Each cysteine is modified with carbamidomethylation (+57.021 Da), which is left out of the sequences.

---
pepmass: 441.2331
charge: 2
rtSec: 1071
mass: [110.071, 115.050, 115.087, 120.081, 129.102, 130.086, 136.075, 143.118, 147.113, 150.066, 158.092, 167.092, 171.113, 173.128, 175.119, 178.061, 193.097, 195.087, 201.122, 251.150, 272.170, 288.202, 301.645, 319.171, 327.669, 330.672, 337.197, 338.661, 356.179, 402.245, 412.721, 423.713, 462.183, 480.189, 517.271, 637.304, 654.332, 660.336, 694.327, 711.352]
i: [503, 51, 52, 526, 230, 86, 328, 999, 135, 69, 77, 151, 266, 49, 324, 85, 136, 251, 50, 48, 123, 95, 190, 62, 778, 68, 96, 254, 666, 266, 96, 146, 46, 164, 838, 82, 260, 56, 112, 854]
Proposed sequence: QVHDVQR, probability 0.95
Modified residues: none
Chemical formula: C36H60N14O12
Monoisotopic mass: 880.4515 Da
Precursor error: +0.2 ppm
Explained intensity: 33%
Cleavages seen: 4 of 6
Protein match: Transcription intermediary factor 1-beta isoform X1 (trim28.S, A0A1L8FGJ0)
Residues: 244-250
Measured neutral mass: 880.452 Da
Interpreted peaks: 110.07 immonium H | 158.09 y1-NH3 | 175.12 y1 | 327.67 y5++ | 337.20 a3 | 402.25 y3 | 517.27 y4 | 637.30 y5-NH3 | 654.33 y5

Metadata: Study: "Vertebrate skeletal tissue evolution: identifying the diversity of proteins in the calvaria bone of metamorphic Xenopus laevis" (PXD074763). Source species: Xenopus laevis. Experimental condition: material: calvaria bone (frontoparietal); time: stage NF60 (metamorphic tadpole). Protease for the digest: trypsin. Fragmentation was carried out by HCD, with Q Exactive HF-X as the instrument.